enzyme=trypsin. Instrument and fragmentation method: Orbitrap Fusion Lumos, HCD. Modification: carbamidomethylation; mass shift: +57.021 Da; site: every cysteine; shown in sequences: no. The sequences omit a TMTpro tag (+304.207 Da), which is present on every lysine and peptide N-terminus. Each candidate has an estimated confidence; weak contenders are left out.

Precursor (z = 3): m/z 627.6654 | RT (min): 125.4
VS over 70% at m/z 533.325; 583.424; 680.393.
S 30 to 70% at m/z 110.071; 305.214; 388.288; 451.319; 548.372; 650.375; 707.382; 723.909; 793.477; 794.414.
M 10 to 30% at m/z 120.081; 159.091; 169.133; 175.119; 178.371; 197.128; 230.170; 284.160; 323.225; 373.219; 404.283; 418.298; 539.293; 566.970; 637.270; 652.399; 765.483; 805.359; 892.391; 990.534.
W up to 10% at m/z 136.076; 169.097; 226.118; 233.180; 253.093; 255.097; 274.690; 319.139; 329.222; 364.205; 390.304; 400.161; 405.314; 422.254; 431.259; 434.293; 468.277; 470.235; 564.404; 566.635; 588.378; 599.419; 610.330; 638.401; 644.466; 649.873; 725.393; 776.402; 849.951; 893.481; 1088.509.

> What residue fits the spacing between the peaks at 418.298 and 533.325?
A difference of 115.027 is observed; it matches aspartate (D), residue mass 115.027.

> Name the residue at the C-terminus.
R (arginine).

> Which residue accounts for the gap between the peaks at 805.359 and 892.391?
Difference 87.032, in line with serine (S) (residue mass 87.032).

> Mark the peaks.
ion	m/z
y1+	175.12
y3+	373.22
y5+	637.27
y5++	319.14
y7+	805.36
y8+	892.39
y10+	1088.51
b1+	418.30
b2+	533.33
b3+	680.39
b4+	793.48
y5-H3PO4+	539.29
y6-H3PO4+	610.33
y7-H3PO4+	707.38
y8-H3PO4+	794.41
y9-H3PO4+	893.48
y10-H3PO4+	990.53
a1+	390.30
a3+	652.40
a4+	765.48
internal PA	169.10
internal PV-CO	169.13
internal PV	197.13
internal PVS	284.16
imm(F)	120.08
intact tag	305.21

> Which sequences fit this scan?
{"IDFIPVSPAPS[Phospho]PTR": 0.98}

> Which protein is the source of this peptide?
P2R1A-PPP2R2A-interacting phosphatase regulator 1 (Pabir1, Q9DB52), residues 134 to 147.